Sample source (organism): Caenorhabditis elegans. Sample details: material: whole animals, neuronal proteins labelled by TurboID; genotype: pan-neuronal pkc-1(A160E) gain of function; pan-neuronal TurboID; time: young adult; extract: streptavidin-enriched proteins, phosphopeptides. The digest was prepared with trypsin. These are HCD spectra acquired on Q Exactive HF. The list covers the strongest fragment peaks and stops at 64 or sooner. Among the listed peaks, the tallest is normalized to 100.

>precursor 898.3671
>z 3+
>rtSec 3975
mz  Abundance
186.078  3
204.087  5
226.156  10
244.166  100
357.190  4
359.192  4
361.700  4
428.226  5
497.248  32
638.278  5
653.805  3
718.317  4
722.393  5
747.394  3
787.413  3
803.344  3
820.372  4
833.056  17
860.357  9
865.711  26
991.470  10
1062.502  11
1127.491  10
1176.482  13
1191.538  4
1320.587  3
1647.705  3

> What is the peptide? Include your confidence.
REAAS(ph)PKQS(ph)EEEEADETTSVDPK - confident, 99%

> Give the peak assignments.
244.166 y2; 359.192 y3; 747.394 y7; 991.470 y9; 1062.502 y10; 1191.538 y11; 1320.587 y12; 357.190 b3; 428.226 b4; 820.372 b7; 226.156 y2-H2O; 1647.705 y15-H3PO4; 497.248 b5-H3PO4; 722.393 b7-H3PO4; 803.344 b7-NH3; 361.700 b7-H3PO4 2+; 638.278 b11-H3PO4 2+; 860.357 b15-H3PO4 2+; 1176.482 b21-H3PO4 2+; 865.711 precursor-H3PO4 3+

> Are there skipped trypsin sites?
The missed-cleavage count is 2, with no cut after R1 and K7.